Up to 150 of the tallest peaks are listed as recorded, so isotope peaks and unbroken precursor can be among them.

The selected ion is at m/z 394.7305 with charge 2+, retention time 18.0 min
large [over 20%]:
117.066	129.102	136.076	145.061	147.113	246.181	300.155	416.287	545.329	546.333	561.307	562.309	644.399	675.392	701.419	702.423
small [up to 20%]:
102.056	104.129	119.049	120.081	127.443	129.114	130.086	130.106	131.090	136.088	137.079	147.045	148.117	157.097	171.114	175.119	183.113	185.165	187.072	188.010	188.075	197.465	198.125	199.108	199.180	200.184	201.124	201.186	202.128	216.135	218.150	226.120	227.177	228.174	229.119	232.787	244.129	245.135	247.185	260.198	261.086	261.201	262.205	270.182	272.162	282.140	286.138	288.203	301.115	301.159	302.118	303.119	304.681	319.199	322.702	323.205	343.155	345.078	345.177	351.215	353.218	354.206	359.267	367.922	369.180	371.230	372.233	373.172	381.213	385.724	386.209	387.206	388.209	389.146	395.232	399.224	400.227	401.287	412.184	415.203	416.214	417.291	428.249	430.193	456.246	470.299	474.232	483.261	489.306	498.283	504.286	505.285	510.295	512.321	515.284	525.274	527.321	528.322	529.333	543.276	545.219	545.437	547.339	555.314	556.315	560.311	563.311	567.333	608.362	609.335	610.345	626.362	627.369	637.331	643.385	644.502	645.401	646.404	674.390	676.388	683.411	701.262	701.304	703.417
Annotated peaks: 147.113 y1 +K; 246.181 y2 +V; 359.267 y3 +L; 416.287 y4 +G; 545.329 y5 +E; 644.399 y6 +V; 322.702 y6 2+; 701.419 y7 +G; 351.215 y7 2+; 145.061 b2 +SG; 244.129 b3 +V; 373.172 b4 +E; 430.193 b5 +G; 543.276 b6 +L; 129.102 y1-H2O; 130.086 y1-NH3; 527.321 y5-H2O; 683.411 y7-H2O; 226.120 b3-H2O; 412.184 b5-H2O; 117.066 a2; 216.135 a3; 345.177 a4; 515.284 a6; 385.724 precursor-H2O 2+; 157.097 internal GV; 171.114 internal GL; 187.072 internal EG; 201.124 internal VE-CO; 229.119 internal VE; 270.182 internal GLV; 286.138 internal GVE; 300.155 internal EGL; 399.224 internal VEGL; 102.056 imm E; 130.106 y1-H2O isotope; 131.090 y1-NH3 isotope; 148.117 y1 isotope; 188.075 internal EG isotope; 202.128 internal VE-CO isotope; 245.135 b3 isotope; 247.185 y2 isotope; 301.159 internal EGL isotope; 323.205 y6 2+ isotope; 400.227 internal VEGL isotope; 417.291 y4 isotope; 528.322 y5-H2O isotope; 546.333 y5 isotope; 547.339 y5 2nd isotope; 645.401 y6 isotope; 646.404 y6 2nd isotope; 702.423 y7 isotope
ID: SGVEGLVK
ID confidence: confident, 99%
Mods: none
Bond coverage: 7 of 7
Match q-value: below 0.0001
Measured neutral mass: 787.446 Da
Order taken from the database: none

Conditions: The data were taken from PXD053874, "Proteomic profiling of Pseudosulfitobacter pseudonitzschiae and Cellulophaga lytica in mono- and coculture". The study's record names Cellulophaga lytica and Pseudosulfitobacter pseudonitzschiae. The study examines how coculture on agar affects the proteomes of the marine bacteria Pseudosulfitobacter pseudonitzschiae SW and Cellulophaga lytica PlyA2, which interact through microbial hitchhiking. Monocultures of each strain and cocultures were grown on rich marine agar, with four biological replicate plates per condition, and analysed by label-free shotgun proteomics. The sample: material: cells from agar colonies; medium: RMAR agar (1.2% agar). Proteolysis was carried out with trypsin. How were the spectra acquired? On Orbitrap Exploris 480, using HCD.